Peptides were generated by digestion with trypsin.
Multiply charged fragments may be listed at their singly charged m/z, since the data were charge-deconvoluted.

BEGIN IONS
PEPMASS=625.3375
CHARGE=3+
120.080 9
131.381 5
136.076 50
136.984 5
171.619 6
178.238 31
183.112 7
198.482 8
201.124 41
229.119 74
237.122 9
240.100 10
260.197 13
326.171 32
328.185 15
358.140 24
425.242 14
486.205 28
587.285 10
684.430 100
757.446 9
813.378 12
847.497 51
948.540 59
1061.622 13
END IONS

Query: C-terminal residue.
It is lysine (K).

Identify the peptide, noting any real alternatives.
VEVPMEQLTYPDLVLK
Confidence: near certain, 99%

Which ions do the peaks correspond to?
{"Imm-Y": 136.076, "a2": 201.124, "b2": 229.119, "y2": 260.197, "int. EVP": 326.171, "b3": 328.185, "b4": 425.242, "int. PMEQ": 486.205, "y6": 684.430, "b7": 813.378, "y7": 847.497, "y8": 948.540, "y9": 1061.622}

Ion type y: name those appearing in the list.
y2, y6, y7, y8 and y9.

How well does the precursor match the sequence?
m/z calculated: 625.3375. Resulting error: 0.0 ppm.

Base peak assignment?
m/z 684.430 is identified as y6, representing the last 6 residues (PDLVLK), charge 1+.

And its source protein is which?
Replication initiator 1-like (LOC113498783, A0A7E5W263, Trichoplusia ni), residues 120 to 135.